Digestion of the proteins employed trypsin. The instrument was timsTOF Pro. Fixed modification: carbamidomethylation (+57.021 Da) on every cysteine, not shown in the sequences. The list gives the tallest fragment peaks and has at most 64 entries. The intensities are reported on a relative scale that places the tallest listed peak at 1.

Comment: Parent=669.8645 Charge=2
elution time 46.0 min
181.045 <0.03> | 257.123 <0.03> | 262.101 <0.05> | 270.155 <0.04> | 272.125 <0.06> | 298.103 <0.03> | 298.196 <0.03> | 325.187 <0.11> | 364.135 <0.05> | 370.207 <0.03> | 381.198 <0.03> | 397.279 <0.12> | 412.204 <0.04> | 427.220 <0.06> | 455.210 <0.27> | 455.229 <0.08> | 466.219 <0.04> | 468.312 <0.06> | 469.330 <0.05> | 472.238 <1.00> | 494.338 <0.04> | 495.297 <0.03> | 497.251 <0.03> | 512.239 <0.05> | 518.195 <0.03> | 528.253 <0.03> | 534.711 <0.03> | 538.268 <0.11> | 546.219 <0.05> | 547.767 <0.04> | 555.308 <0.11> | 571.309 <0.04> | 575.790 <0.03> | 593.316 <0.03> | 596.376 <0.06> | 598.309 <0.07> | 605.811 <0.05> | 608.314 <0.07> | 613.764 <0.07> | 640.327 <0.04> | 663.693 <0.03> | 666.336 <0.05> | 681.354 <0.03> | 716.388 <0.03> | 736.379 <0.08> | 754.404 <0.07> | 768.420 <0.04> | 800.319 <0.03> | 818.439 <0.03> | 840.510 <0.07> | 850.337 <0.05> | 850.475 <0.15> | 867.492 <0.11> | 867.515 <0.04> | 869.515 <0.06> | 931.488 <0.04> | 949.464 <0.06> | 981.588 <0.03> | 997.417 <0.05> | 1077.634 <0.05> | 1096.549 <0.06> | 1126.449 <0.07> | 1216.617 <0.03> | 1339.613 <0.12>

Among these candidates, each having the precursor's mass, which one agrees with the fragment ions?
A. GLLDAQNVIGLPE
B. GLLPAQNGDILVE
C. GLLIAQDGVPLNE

It's C: GLLIAQDGVPLNE. Matched b and y ion counts: 1 for A, 0 for B and 9 for C.

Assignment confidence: 99%
Fragment matches: 472.238 (y(4)) | 455.210 (y(4)-NH3) | 850.475 (b(9)-NH3) | 397.279 (b(4)) | 325.187 (int PLN) | 867.492 (b(9)) | 468.312 (b(5)) | 272.125 (int DGV) | 596.376 (b(6)) | 262.101 (y(2)) | 1077.634 (b(11)) | 768.420 (b(8)) | 571.309 (y(5))